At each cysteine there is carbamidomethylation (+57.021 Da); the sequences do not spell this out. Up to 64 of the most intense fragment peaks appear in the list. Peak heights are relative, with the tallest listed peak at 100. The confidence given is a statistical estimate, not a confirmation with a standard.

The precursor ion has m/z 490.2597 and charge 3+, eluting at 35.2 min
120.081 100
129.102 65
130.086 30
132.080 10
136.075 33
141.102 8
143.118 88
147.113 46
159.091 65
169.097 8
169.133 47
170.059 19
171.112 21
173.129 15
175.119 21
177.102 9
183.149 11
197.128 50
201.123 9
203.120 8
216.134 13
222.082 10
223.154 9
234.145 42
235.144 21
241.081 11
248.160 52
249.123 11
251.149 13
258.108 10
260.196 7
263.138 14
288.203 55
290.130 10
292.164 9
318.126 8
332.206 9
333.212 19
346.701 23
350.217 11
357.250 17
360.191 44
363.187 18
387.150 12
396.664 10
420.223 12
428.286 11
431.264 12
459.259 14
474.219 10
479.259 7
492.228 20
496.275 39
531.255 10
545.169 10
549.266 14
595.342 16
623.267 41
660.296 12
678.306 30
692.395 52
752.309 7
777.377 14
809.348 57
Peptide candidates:
- KYQEEVPVYVSK (high, 99%)
Mods: none; Molecular formula: C68H105N15O21; Theoretical neutral mass: 1467.7609 Da; Precursor error: -2.5 ppm; Intensity explained: 36%; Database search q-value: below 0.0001; Precursor neutral mass: 1467.757 Da; Residues the ladder does not order: K1-Y2
Annotated peaks: y1-H2O 129.102; y1-NH3 130.086; imm Y 136.075; y1 147.113; y2-H2O 216.134; y2 234.145; b2 292.164; y3 333.212; y6(2+) 346.701; int(PVY) 360.191; int(QEE) 387.150; b3 420.223; int(VPVY) 459.259; y4 496.275; b4-H2O 531.255; b4 549.266; y5 595.342; b5-H2O 660.296; b5 678.306; y6 692.395; b6 777.377
Probably co-isolated: AVWMEDTK [z=2] - b2 171.112; y2 248.160; y3 363.187; y4 492.228; y5 623.267; y6 809.348

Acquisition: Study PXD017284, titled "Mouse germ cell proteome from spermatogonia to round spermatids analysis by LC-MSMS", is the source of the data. Taxon: Mus musculus. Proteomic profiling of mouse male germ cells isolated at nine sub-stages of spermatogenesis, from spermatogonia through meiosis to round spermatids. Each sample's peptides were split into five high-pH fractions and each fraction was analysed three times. The protease used was trypsin. Fragmentation: HCD; instrument: Q Exactive HF.